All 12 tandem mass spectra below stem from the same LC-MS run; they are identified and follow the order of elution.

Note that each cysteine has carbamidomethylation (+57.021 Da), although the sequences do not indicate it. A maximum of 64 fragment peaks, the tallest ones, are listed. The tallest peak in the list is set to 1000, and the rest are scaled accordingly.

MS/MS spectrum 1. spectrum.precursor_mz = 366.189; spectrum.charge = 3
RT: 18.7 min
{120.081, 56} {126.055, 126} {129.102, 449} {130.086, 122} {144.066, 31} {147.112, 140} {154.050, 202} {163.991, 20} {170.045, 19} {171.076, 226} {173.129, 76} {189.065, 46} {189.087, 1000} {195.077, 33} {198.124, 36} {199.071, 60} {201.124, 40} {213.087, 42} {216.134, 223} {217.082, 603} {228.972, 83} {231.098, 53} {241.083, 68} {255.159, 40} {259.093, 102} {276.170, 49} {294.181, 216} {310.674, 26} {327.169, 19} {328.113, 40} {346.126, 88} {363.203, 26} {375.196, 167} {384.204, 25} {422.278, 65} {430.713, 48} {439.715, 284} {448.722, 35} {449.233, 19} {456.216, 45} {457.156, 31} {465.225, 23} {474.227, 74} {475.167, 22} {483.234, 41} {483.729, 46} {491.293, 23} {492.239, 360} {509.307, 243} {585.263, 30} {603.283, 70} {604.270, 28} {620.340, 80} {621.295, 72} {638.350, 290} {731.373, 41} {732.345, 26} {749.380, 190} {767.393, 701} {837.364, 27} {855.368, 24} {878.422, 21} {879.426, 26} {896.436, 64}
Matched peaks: y1 +K (147.112), y2 +F (294.181), y3 +K (422.278), y4 +S (509.307), y4²⁺ (255.159), y5 +E (638.350), y6 +E (767.393), y6²⁺ (384.204), y7 +E (896.436), y7²⁺ (448.722), y8²⁺ +S (492.239), b2 +IS (201.124), y1-H2O (129.102), y1-NH3 (130.086), y2-H2O (276.170), y4-H2O (491.293), y5-H2O (620.340), y5-H2O²⁺ (310.674), y6-H2O (749.380), y6-H2O²⁺ (375.196), y7-H2O (878.422), y7-H2O²⁺ (439.715), y8-H2O²⁺ (483.234), y8-NH3²⁺ (483.729), a2 (173.129), int. SE-CO (189.087), int. SK-H2O (198.124), int. SE-H2O (199.071), int. SK (216.134), int. SE (217.082), int. EE-CO (231.098), int. EE-H2O (241.083), int. EE (259.093), int. SEE-H2O (328.113), int. SEE (346.126), int. SKF (363.203), int. SEEE (475.167), F immonium (120.081)
Shortlist:
1. ISEEESKFK: near certain, 99%
Modifications: none
Monoisotopic mass: 1095.5448 Da
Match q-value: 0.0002

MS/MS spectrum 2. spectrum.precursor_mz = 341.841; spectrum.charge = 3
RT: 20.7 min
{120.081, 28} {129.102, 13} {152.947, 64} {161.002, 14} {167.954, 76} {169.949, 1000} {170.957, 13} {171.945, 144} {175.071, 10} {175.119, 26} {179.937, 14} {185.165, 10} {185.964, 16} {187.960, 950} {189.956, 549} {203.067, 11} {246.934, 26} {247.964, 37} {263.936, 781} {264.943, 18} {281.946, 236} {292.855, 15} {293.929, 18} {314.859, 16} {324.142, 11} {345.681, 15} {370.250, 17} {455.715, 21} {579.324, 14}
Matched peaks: y1 +R (175.119), y4 +EFK (579.324), y5-H2O²⁺ (345.681), F immonium (120.081)
Shortlist:
1. SLDEEFKR: very likely, 90%
Modifications: none
Monoisotopic mass: 1022.5033 Da
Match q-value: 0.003

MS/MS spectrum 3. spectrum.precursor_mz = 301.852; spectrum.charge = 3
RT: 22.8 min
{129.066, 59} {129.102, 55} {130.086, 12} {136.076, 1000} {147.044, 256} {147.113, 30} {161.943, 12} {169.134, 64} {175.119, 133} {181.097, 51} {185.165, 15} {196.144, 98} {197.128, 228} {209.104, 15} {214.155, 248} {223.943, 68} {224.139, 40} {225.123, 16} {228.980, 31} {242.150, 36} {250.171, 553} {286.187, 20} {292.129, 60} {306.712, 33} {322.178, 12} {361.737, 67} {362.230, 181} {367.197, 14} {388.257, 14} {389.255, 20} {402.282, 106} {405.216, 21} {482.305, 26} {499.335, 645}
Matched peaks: y1 +R (175.119), y3 +VK (402.282), y4 +P (499.335), y4²⁺ (250.171), y5²⁺ +I (306.712), b2 +YQ (292.129), b3 +I (405.216), y2-NH3 (286.187), y4-NH3 (482.305), y6-NH3²⁺ (362.230), int. PV-CO (169.134), int. PV (197.128), int. QI-CO (214.155), int. QI (242.150), Y immonium (136.076)
Shortlist:
1. YQIPVKR: near certain, 98%
Modifications: none
Monoisotopic mass: 902.5338 Da
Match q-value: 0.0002

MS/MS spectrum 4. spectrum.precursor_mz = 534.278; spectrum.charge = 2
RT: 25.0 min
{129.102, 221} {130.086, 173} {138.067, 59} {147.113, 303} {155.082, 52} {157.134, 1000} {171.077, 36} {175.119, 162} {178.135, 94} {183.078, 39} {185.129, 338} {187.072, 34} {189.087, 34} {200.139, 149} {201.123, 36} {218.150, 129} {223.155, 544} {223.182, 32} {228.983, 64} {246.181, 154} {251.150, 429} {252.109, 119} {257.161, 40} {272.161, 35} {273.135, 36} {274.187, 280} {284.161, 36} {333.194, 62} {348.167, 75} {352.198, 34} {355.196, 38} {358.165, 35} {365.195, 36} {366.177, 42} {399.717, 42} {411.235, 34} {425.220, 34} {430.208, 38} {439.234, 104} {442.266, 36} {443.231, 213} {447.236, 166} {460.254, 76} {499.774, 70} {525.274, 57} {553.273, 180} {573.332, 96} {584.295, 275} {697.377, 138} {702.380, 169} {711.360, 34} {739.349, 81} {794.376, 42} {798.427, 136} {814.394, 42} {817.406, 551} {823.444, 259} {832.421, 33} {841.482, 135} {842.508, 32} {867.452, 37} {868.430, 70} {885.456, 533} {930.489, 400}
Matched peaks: y1 +R (175.119), y2 +V (274.187), y4 +GE (460.254), y5 +I (573.332), y6 +E (702.380), y7 +D (817.406), y8 +L (930.489), b2 +HL (251.150), b3 +D (366.177), b7 (794.376), y2-NH3 (257.161), y4-NH3 (443.231), b3-H2O (348.167), a2 (223.155), p-H2O²⁺ (525.274)
Shortlist:
1. HLDEIGEVR: near certain, 99%
Modifications: none
Monoisotopic mass: 1066.5407 Da
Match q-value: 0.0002

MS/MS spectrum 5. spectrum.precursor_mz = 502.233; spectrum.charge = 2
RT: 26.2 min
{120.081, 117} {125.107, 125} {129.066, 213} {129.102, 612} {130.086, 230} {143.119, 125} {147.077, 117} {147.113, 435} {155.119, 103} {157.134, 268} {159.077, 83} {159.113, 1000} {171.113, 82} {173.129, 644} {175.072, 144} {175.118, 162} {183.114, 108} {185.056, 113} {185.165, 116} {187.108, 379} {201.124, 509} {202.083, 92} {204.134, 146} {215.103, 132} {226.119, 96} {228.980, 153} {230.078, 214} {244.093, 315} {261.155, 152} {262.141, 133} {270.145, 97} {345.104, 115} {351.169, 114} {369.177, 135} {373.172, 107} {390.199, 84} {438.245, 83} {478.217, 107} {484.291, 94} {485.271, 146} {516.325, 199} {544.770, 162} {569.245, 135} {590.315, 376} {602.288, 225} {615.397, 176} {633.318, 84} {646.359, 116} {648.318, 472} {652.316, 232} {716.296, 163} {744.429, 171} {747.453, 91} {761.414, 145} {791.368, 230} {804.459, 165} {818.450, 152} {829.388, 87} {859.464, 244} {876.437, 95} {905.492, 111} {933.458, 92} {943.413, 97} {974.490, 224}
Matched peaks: y2 +KG (204.134), y3 +M[Oxidation] (351.169), y5 +M[Oxidation]A (569.245), y7 +LF (829.388), b2 +SS (175.072), y2-NH3 (187.108), b3-H2O (270.145), a2 (147.077), F immonium (120.081)
Shortlist:
1. SSLFM[Oxidation]AM[Oxidation]KG: very likely, 90%
Modifications: oxidation on M5 and oxidation on M7
Monoisotopic mass: 1002.4514 Da
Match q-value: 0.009

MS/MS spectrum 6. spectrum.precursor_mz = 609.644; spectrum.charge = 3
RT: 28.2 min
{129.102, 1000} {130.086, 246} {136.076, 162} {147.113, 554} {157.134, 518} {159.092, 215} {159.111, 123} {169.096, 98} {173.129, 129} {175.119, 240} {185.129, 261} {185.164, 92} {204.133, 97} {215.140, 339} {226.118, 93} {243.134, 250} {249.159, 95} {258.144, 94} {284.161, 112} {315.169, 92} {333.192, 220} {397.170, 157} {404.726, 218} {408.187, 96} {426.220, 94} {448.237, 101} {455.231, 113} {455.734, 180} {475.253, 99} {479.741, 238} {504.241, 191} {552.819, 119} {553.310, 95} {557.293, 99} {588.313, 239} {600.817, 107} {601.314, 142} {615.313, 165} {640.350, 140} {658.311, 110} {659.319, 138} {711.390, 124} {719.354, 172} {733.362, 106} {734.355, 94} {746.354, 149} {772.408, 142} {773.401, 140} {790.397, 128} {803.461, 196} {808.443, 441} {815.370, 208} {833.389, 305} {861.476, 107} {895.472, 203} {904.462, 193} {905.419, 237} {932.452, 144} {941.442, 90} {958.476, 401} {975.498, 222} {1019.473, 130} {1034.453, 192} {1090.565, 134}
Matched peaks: y1 +R (175.119), y3 +HN (426.220), y5 +TL (640.350), y6 +A (711.390), y7 +P (808.443), y7²⁺ (404.726), y8 +S (895.472), y8²⁺ (448.237), b5 (615.313), b6 +M (746.354), b7 +S (833.389), b8 +V (932.452), b9 +S (1019.473), b7-H2O (815.370), b7-H2O²⁺ (408.187), a8 (904.462), int. VSP (284.161)
Shortlist:
1. RLSEEMSVSPATLHNR: near certain, 99%
Modifications: none
Monoisotopic mass: 1825.9105 Da
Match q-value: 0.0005

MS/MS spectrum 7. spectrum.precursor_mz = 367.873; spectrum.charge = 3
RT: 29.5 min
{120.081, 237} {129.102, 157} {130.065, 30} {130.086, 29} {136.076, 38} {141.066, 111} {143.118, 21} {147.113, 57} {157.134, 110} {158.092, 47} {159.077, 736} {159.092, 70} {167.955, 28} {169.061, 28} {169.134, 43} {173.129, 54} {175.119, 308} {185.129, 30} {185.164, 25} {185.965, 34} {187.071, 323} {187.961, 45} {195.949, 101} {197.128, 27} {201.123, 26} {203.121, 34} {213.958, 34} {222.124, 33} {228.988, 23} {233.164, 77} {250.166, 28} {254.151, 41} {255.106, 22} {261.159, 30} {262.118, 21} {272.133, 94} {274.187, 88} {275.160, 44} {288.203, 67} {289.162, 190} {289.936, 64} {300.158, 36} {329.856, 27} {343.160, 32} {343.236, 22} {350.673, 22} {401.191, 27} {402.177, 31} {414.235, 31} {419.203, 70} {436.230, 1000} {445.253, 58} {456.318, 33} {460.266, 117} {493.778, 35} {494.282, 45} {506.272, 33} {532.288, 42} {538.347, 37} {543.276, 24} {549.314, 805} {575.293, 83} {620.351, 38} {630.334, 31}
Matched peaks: y1 +R (175.119), y2 +V (274.187), y3 +W (460.266), y4 +D (575.293), b4 (414.235), y1-NH3 (158.092), y3-NH3²⁺ (222.124), W immonium (159.092)
Shortlist:
1. VKGEIDWVR: very likely, 90%
Modifications: none
Monoisotopic mass: 1100.5978 Da
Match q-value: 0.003

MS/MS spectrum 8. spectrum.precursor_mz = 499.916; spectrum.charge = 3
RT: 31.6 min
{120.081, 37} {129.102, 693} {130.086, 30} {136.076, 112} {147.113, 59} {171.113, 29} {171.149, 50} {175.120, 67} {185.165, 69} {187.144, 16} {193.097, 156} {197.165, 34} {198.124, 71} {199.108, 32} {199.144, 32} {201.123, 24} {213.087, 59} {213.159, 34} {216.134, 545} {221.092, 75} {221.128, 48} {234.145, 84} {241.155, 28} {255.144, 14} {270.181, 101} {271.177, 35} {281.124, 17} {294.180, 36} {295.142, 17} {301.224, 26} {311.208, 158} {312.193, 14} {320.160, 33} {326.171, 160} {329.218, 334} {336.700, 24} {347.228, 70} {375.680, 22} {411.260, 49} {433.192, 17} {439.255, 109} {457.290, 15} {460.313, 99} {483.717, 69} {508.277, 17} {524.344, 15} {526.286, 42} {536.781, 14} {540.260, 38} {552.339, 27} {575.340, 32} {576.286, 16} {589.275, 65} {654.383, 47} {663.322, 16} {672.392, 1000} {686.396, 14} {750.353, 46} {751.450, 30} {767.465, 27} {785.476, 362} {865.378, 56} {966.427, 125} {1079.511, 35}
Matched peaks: y1 +R (175.120), y4 +HYT (576.286), y5 +S (663.322), y6 +S (750.353), y6²⁺ (375.680), y7 +D (865.378), y7²⁺ (433.192), y8 +T (966.427), y8²⁺ (483.717), y9 +I (1079.511), y9²⁺ (540.260), b2 +GY (221.092), b3 +V (320.160), a2 (193.097), Y immonium (136.076)
Shortlist:
1. GYVVITDSSHYTR: near certain, 99%
Modifications: none
Monoisotopic mass: 1496.7260 Da
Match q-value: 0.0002

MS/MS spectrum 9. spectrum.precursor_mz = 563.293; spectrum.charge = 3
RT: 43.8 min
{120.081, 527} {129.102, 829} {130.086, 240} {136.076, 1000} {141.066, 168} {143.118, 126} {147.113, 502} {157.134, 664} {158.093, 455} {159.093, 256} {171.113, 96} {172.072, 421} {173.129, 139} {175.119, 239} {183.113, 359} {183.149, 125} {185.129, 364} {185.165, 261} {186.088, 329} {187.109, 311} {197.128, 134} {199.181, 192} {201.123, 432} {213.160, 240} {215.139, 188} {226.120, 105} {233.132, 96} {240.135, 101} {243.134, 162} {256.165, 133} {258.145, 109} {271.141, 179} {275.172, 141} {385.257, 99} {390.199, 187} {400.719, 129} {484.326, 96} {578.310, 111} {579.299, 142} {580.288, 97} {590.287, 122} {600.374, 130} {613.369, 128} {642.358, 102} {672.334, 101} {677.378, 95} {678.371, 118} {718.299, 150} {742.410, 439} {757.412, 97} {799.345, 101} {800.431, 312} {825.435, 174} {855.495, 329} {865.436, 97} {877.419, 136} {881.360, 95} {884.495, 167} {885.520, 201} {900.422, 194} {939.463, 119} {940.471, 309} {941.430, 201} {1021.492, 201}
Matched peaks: y1 +K (147.113), y3 +GA (275.172), y4 +D (390.199), y11²⁺ (580.288), b2 +IA (185.129), y1-H2O (129.102), y1-NH3 (130.086), y2-NH3 (201.123), y3-NH3 (258.145), a2 (157.134), F immonium (120.081)
Shortlist:
1. IASVASHSALDVFDGAK: very likely, 90%
Modifications: none
Monoisotopic mass: 1686.8577 Da
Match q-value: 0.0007

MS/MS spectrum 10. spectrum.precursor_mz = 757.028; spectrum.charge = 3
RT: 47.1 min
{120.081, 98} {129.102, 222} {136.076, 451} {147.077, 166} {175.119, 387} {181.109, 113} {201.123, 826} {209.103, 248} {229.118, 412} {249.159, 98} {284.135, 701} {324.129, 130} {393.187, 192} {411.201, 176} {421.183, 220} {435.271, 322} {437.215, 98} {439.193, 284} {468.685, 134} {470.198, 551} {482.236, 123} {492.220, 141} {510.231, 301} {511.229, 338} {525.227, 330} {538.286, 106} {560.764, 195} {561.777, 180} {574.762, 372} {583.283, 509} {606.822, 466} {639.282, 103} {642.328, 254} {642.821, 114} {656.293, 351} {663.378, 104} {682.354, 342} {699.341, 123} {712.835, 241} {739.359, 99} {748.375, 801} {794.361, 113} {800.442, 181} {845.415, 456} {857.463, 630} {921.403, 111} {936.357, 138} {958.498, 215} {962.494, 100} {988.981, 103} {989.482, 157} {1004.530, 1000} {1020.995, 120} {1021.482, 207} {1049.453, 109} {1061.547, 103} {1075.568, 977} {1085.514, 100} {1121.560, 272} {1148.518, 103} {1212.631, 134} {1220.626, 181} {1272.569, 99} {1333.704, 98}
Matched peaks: y1 +Q (147.077), y2 +H (284.135), y4 +GE (470.198), y5 +I (583.283), y6 +V (682.354), y7 +Y (845.415), y8 +L (958.498), y9 +Y (1121.560), y10 +V (1220.626), y11 +L (1333.704), y17²⁺ (1020.995), y18²⁺ +E (1085.514), b2 +VE (229.118), b8 (936.357), b8²⁺ (468.685), b9 +L (1049.453), b9²⁺ (525.227), b10 +V (1148.518), b10²⁺ (574.762), b11²⁺ +Y (656.293), b12²⁺ +L (712.835), b13²⁺ +Y (794.361), y17-CH4SO²⁺ (988.981), a2 (201.123), int. GEH (324.129), int. IGEH (437.215), Y immonium (136.076), y17-CH4SO²⁺ isotope (989.482)
Shortlist:
1. VEDGNM[Oxidation]HHLVYLYVIGEHQ: near certain, 99%
Modifications: oxidation on M6
Monoisotopic mass: 2268.0634 Da
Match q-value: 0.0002

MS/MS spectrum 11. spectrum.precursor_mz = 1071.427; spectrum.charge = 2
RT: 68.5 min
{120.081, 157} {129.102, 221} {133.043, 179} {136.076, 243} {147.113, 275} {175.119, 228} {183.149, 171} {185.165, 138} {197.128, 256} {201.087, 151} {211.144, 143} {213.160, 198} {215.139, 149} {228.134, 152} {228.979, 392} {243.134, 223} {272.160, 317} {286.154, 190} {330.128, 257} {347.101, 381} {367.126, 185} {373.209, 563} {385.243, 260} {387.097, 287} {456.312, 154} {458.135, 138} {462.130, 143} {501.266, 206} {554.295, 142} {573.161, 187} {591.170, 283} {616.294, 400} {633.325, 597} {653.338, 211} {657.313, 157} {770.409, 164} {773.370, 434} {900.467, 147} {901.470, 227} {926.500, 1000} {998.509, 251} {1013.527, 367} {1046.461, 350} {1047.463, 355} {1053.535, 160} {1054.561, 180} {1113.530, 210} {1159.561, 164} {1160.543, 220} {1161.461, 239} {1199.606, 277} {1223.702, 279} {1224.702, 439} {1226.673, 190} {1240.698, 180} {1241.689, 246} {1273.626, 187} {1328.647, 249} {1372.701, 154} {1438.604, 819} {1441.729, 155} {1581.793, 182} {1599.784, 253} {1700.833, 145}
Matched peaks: y1 +K (147.113), y5 (653.338), y11 (1438.604), b5 (591.170), y1-H2O (129.102), b3-H2O (387.097), b4-H2O (458.135), b5-H2O (573.161), F immonium (120.081), C(cam) immonium (133.043), Y immonium (136.076)
Shortlist:
1. EDCADIPCSDYYFLDMK: very likely, 90%
Modifications: only the fixed ones
Monoisotopic mass: 2140.8428 Da
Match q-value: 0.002

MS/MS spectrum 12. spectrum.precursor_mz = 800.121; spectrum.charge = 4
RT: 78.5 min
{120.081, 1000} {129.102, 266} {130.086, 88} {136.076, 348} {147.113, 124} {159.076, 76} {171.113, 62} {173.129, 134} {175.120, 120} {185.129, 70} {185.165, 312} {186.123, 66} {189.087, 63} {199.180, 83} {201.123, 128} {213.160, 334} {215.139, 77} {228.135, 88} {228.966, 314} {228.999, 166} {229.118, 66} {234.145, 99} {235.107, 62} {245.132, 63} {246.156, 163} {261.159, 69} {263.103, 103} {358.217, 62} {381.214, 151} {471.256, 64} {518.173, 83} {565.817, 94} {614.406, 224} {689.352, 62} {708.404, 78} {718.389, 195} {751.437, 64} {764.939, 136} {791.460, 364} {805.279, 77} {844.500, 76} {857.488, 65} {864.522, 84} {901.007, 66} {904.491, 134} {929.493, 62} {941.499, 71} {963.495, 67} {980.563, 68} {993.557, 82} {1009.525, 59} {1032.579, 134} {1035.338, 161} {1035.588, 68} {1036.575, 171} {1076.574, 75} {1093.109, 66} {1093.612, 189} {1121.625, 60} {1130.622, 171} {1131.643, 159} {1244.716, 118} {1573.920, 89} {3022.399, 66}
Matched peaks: y1 +K (147.113), y2 +S (234.145), y3 +F (381.214), y7 (751.437), y8 +I (864.522), y9 +E (993.557), y10 +H (1130.622), y10²⁺ (565.817), b2 +FD (263.103), y1-H2O (129.102), y1-NH3 (130.086), a2 (235.107), F immonium (120.081)
Shortlist:
1. FDEHMENDFDTSNALTSIHEIASIVFSK: very likely, 90%
Modifications: none
Monoisotopic mass: 3196.4659 Da
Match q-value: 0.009

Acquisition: The sample: organism: Metallosphaera javensis and Candidatus Micrarchaeota ARM-1; material: whole cells; treatment: co-culture with symbiont ARM-1. The proteins were cleaved with trypsin. Instrument: Orbitrap Exploris 480; fragmentation: HCD.